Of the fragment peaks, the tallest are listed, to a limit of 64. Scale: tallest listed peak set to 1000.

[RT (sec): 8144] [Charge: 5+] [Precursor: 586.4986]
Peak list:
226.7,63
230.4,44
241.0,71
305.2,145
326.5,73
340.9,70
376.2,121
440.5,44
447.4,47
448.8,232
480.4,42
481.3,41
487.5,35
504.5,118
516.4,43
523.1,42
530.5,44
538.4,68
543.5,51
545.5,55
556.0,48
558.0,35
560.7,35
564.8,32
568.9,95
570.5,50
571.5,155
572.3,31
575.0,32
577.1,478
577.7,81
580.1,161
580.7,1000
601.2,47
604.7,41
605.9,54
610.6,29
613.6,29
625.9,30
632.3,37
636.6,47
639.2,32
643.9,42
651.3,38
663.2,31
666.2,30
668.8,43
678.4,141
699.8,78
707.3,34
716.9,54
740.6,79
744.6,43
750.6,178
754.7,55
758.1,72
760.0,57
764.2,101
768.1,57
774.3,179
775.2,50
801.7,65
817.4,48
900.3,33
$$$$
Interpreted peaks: 376.2 (y1) | 504.5 (y2) | 651.3 (y3) | 678.4 (y14 3+) | 774.3 (y17 3+) | 480.4 (b2) | 305.2 (b3 2+) | 448.8 (b6 2+)
Possible identities:
1. (+229.16)-LHEATDYPWRPALSPFEFQK(+229.16) plus a calcium ion in place of two protons (+37.947 Da), site not determined, probability 90%
Protein match: Laminin subunit gamma-1 (Lamc1, P02468)
Position in protein: 625-644

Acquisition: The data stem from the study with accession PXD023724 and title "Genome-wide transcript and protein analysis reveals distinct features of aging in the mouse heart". Species of origin: Mus musculus. Conditions of this sample: strain: Diversity Outbred; material: heart; mixed in run: 10 mice of ages 6, 12 and 18 months, both sexes. The protein sample was treated with trypsin for digestion. Measured on Orbitrap Fusion (CID). Fragment tolerance: 0.5 m/z.